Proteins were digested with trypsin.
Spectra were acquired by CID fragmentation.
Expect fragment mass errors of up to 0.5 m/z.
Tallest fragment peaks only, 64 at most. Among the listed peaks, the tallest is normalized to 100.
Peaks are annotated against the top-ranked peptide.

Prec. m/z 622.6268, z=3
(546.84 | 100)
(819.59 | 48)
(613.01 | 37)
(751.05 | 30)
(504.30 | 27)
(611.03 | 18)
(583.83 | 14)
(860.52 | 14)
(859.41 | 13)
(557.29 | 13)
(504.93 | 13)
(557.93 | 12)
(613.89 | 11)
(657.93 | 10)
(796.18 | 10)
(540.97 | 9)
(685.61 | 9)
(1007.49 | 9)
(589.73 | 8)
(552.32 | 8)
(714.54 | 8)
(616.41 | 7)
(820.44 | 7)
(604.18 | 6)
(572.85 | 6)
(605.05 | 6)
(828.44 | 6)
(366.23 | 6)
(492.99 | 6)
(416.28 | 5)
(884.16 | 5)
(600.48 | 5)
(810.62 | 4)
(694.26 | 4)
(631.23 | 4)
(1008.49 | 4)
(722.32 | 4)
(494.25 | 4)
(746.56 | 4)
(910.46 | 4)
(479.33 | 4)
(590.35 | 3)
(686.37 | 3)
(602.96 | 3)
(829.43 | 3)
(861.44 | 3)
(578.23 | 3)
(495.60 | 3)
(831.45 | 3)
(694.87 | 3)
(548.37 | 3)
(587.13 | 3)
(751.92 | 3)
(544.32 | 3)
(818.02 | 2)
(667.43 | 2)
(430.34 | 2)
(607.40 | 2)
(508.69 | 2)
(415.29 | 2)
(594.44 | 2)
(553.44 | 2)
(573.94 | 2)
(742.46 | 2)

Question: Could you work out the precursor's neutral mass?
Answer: Multiplying (m/z − 1.00728) by 3 gives a neutral mass of 1864.859 Da.

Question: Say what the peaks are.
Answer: 366.23 = b(3), 479.33 = b(4), 504.30 = y(8) 2+, 546.84 = y(13) 3+, 552.32 = y(4), 553.44 = y(4) isotope, 572.85 = y(9) 2+, 589.73 = y(14) 3+, 607.40 = b(5), 657.93 = b(11) 2+, 667.43 = y(5), 722.32 = b(6), 751.05 = y(12) 2+, 796.18 = y(6) or b(13) 2+, 819.59 = y(13) 2+, 859.41 = b(7), 860.52 = b(14) 2+, 910.46 = y(7), 1007.49 = y(8), 1008.49 = y(8) isotope

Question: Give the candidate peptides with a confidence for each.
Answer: VEHLQDHPNEDLYEK
ID confidence: 0.99
Also possible: none found

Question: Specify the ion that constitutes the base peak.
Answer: m/z 546.84 corresponds to y(13) 3+, i.e. the last 13 residues (HLQDHPNEDLYEK), charge 3+.

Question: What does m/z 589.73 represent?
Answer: The ion at m/z 589.73 is y(14) 3+, corresponding to the last 14 residues (EHLQDHPNEDLYEK), charge 3+.